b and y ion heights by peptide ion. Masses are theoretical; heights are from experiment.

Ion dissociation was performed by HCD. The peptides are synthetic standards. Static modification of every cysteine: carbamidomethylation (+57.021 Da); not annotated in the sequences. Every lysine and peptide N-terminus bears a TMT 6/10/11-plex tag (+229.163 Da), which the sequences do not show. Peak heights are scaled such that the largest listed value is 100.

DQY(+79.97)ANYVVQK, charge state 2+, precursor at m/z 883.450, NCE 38
345.1971 100% = b1
376.2757 74% = y1
473.2557 37% = b2
504.3343 85% = y2
603.4027 74% = y3
702.4711 37% = y4
716.2854 30% = b3
787.3225 23% = b4
865.5345 17% = y5
901.3654 47% = b5
979.5774 17% = y6
1050.6145 19% = y7
1064.4287 53% = b6
1163.4972 49% = b7
1262.5656 20% = b8
1293.6442 5% = y8
1390.6241 8% = b9

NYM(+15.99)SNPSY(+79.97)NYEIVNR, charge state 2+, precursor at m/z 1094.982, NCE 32
175.1190 55% = y1
289.1619 32% = y2
344.2131 83% = b1
388.2303 44% = y3
501.3144 61% = y4
507.2765 69% = b2
630.3569 17% = y5
654.3119 26% = b3
741.3439 15% = b4
793.4203 19% = y6
855.3868 75% = b5
907.4632 13% = y7
1039.4716 13% = b7
1282.5012 8% = b8
1334.5776 100% = y10
1396.5442 7% = b9
1448.6206 23% = y11
1535.6526 27% = y12
1845.7513 6% = y14

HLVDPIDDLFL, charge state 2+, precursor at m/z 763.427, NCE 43
132.1019 2% = y1
279.1703 9% = y2
367.2291 45% = b1
396.2343 12% = b5++
480.3132 41% = b2
510.2898 3% = b7++
567.8033 2% = b8++
579.3816 27% = b3
694.4086 100% = b4
791.4613 4% = b5
904.5453 2% = b6
1019.5723 2% = b7
1134.5992 8% = b8

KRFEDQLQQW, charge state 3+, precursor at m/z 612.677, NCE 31
205.0972 19% = y1
294.2177 3% = b1++
333.1557 4% = y2
510.3238 4% = b4++
567.8372 48% = b5++
587.4281 1% = b1
631.8665 47% = b6++
688.4086 53% = b7++
752.4378 100% = b8++
816.4671 33% = b9++
1375.8098 2% = b7

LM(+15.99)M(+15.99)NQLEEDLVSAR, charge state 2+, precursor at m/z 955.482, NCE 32
175.1190 30% = y1
246.1561 7% = y2
333.1881 16% = y3
343.2543 47% = b1
432.2565 8% = y4
490.2897 11% = b2
545.3406 100% = y5
637.3251 2% = b3
660.3675 17% = y6
789.4101 18% = y7
879.4266 7% = b5
918.4527 12% = y8
992.5106 6% = b6
1031.5367 12% = y9
1121.5532 4% = b7
1159.5953 6% = y10
1250.5958 1% = b8
1273.6383 12% = y11
1365.6228 8% = b9
1420.6737 3% = y12
1478.7068 1% = b10
1577.7753 1% = b11

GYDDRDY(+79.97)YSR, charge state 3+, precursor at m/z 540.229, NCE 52
175.1190 100% = y1
262.1510 30% = y2
287.1917 54% = b1
418.7086 8% = b5++
425.2143 26% = y3
450.2550 34% = b2
470.1896 5% = y6++
476.2221 26% = b6++
527.7031 6% = y7++
565.2819 50% = b3
668.2440 20% = y4
680.3089 21% = b4
783.2709 16% = y5

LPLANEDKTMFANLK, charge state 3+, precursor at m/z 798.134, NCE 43
343.2543 100% = b1
376.2757 56% = y1
440.3070 11% = b2
489.3598 21% = y2
527.3018 2% = y7++
553.3911 10% = b3
603.4027 15% = y3
624.4282 6% = b4
670.4030 2% = b8++
674.4398 15% = y4
705.9308 13% = y8++
720.9268 1% = b9++
738.4711 3% = b5
763.4443 2% = y9++
786.4470 2% = b10++
821.5082 9% = y5
867.5137 1% = b6
920.5056 3% = y12++
952.5488 8% = y6
982.5406 6% = b7
1025.5740 6% = y14++
1053.5964 6% = y7

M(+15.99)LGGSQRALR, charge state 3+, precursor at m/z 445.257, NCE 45
175.1190 100% = y1
258.1743 3% = y4++
288.2030 16% = y2
322.2036 9% = y5++
359.2401 42% = y3
365.7196 4% = y6++
377.2056 17% = b1
394.2303 7% = y7++
422.7410 30% = y8++
479.2831 20% = y9++
488.2658 1% = b7++
490.2897 2% = b2
547.3112 2% = b3
604.3326 1% = b4
844.4748 5% = y8
957.5588 4% = y9

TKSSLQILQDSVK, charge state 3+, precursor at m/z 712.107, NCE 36
331.2179 1% = b1
344.7415 1% = b2++
376.2757 22% = y1
388.2575 1% = b3++
403.2345 1% = y5++
431.7736 8% = b4++
475.3441 7% = y2
488.3156 14% = b5++
552.3448 100% = b6++
562.3762 28% = y3
608.8869 57% = b7++
665.4290 28% = b8++
677.4031 29% = y4
680.4059 2% = y10++
729.4583 11% = b9++
786.9717 15% = b10++
805.4617 28% = y5
830.4877 4% = b11++
862.5399 3% = b4
880.0219 1% = b12++
902.5508 1% = y12++
918.5458 25% = y6
975.6239 5% = b5
1031.6299 9% = y7
1103.6825 12% = b6
1159.6884 2% = y8
1216.7666 5% = b7
1329.8506 3% = b8

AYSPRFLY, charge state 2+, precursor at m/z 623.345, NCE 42
182.0812 12% = y1
295.1652 9% = y2
301.2073 40% = b1
402.7319 56% = b5++
442.2336 2% = y3
464.2707 51% = b2
476.2661 8% = b6++
532.8082 2% = b7++
551.3027 100% = b3
598.3348 2% = y4
648.3555 5% = b4
695.3875 17% = y5
782.4196 13% = y6
945.4828 12% = y7